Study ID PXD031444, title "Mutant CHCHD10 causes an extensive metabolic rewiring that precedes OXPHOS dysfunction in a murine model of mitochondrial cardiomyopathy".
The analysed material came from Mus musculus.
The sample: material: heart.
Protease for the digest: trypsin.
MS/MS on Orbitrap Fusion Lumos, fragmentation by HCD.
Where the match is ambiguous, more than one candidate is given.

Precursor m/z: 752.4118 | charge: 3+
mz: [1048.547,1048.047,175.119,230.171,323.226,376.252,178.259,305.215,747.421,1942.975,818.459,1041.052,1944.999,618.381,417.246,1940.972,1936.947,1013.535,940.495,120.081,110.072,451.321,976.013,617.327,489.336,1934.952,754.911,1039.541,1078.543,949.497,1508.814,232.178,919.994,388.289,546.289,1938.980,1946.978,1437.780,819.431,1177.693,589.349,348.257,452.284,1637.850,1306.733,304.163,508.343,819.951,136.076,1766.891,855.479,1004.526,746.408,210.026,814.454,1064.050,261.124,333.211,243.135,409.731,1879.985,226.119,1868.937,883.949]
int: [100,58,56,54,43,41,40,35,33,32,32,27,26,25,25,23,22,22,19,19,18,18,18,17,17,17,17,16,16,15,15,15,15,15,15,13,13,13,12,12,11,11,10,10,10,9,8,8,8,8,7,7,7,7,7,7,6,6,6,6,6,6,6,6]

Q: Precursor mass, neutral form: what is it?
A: In daltons, 2254.214, from (m/z − 1.00728) × 3.

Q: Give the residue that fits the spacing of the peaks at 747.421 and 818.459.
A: The interval measures 71.038 and matches alanine (A), residue mass 71.037.

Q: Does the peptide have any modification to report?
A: Yes, report a TMTpro tag on the N-terminus and a TMTpro tag on K9.

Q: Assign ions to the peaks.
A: 175.12 [y1 +R], 304.16 [y2 +E], 417.25 [y3 +L], 546.29 [y4 +E], 617.33 [y5 +A], 1177.69 [y7 +QK(tmtpro)], 589.35 [y7^2], 1306.73 [y8 +E], 1437.78 [y9 +M], 1508.81 [y10 +A], 754.91 [y10^2], 1637.85 [y11 +E], 819.43 [y11^2], 1766.89 [y12 +E], 883.95 [y12^2], 1879.99 [y13 +L], 940.50 [y13^2], 376.25 [b1 +(tmtpro)-A], 489.34 [b2 +L], 618.38 [b3 +E], 747.42 [b4 +E], 818.46 [b5 +A], 949.50 [b6 +M], 1078.54 [b7 +E], 819.95 [b9^2 +QK(tmtpro)], 855.48 [b10^2 +A], 919.99 [b11^2 +E], 1041.05 [b13^2 +LE], 348.26 [a1], 746.41 [precursor-H2O^3], 243.14 [internal-LE], 305.22 [intact tag]

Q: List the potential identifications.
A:
  (tmtpro)-ALEEAMEQK(tmtpro)AELER - 0.99

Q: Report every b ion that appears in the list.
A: b1, b2, b3, b4, b5, b6, b7, b9, b10, b11 and b13.

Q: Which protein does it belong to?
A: Myosin-9 (Myh9, Q8VDD5), residues 1484 to 1497.